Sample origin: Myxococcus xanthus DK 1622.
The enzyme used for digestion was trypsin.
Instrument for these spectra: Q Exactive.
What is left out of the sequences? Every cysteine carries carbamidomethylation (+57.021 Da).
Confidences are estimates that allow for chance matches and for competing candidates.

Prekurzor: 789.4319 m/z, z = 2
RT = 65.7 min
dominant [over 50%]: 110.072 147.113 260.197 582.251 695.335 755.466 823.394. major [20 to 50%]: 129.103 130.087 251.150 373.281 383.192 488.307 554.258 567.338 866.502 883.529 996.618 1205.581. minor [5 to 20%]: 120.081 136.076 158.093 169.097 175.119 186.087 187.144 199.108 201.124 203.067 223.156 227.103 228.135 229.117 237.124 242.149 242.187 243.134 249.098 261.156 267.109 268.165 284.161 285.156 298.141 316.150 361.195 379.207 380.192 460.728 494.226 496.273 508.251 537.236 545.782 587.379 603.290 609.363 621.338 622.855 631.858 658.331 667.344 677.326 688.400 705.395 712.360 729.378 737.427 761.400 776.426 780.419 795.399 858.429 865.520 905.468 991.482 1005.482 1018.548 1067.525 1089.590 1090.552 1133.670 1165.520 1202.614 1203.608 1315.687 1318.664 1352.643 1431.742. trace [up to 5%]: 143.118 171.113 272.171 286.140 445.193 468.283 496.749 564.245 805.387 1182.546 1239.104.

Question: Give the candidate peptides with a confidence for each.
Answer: SDLEHLQPAVDILK
How sure: 99%

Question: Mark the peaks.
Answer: [(147.113, "y1"), (260.197, "y2"), (373.281, "y3"), (488.307, "y4"), (587.379, "y5"), (755.466, "y7"), (883.529, "y8"), (996.618, "y9"), (1133.670, "y10"), (567.338, "y10^2+"), (631.858, "y11^2+"), (688.400, "y12^2+"), (203.067, "b2"), (316.150, "b3"), (445.193, "b4"), (582.251, "b5"), (695.335, "b6"), (823.394, "b7"), (460.728, "b8^2+"), (991.482, "b9"), (1090.552, "b10"), (545.782, "b10^2+"), (1205.581, "b11"), (603.290, "b11^2+"), (1318.664, "b12"), (1431.742, "b13"), (129.103, "y1-H2O"), (130.087, "y1-NH3"), (242.187, "y2-H2O"), (865.520, "y8-H2O"), (866.502, "y8-NH3"), (622.855, "y11-H2O^2+"), (298.141, "b3-H2O"), (564.245, "b5-H2O"), (677.326, "b6-H2O"), (805.387, "b7-H2O"), (554.258, "a5"), (667.344, "a6"), (795.399, "a7"), (780.419, "prec-H2O^2+"), (143.118, "int(AV-CO)"), (169.097, "int(PA)"), (171.113, "int(AV)"), (201.124, "int(DL-CO)"), (223.156, "int(HL-CO)"), (229.117, "int(DL)"), (242.149, "int(LQ)"), (243.134, "int(LE)"), (249.098, "int(EH-H2O)"), (251.150, "int(HL)"), (267.109, "int(EH)"), (268.165, "int(PAV)"), (286.140, "int(AVD)"), (379.207, "int(HLQ)"), (380.192, "int(LEH)"), (383.192, "int(PAVD)"), (508.251, "int(EHLQ)"), (609.363, "int(PAVDIL)"), (110.072, "imm H")]

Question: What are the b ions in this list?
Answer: b2, b3, b4, b5, b6, b7, b8, b9, b10, b11, b12 and b13.

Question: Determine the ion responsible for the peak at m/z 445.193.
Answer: That's b4 at m/z 445.193, in other words the first 4 residues (SDLE), charge 1+.